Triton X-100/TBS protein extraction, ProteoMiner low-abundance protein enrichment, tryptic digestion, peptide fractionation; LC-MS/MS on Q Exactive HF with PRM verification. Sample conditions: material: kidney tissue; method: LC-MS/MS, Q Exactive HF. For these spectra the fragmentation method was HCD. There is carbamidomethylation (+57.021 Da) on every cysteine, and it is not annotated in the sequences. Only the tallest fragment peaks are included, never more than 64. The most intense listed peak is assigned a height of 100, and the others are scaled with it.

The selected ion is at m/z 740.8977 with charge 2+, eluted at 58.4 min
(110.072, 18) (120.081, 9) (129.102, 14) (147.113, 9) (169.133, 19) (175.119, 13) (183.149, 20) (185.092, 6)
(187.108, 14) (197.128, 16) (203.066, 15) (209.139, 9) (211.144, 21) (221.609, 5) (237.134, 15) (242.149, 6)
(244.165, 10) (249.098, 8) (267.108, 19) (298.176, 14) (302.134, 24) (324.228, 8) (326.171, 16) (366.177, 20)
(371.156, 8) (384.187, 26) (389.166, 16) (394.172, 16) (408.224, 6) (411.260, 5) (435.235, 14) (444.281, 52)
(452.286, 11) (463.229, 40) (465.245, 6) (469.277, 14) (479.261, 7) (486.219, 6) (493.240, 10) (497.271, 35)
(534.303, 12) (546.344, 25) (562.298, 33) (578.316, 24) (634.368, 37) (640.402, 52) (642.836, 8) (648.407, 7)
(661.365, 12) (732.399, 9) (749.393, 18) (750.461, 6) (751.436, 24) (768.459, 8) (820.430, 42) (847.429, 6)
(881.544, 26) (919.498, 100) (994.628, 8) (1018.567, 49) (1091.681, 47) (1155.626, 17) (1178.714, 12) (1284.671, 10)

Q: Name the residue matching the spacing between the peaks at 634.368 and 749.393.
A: Here the gap is 115.025, a match for aspartate (D) with its residue mass of 115.027.

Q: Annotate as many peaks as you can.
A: y1 at 175.119 | y6 at 634.368 | y7 at 749.393 | y8 at 820.430 | y9 at 919.498 | y10 at 1018.567 | y11 at 1155.626 | y11 2+ at 578.316 | y12 at 1284.671 | y12 2+ at 642.836 | b2 at 197.128 | b3 at 326.171 | b4 at 463.229 | b5 at 562.298 | b6 at 661.365 | b7 at 732.399 | b8 at 847.429 | a2 at 169.133 | a3 at 298.176 | a4 at 435.235 | a5 at 534.303 | int(HV-CO) at 209.139 | int(HV) at 237.134 | int(EH-H2O) at 249.098 | int(EH) at 267.108 | int(VEH) at 366.177 | int(VEHV) at 465.245 | imm. H at 110.072 | imm. F at 120.081

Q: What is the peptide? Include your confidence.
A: PVEHVVADAGAFLR (firm, 99%)

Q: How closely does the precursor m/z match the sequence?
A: Since the calculated m/z is 740.8990, the error works out to -1.7 ppm.

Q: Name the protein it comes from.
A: RNA-binding protein NOB1 (NOB1, Q9ULX3), residues 3 to 16.

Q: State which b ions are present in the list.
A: b2, b3, b4, b5, b6, b7 and b8.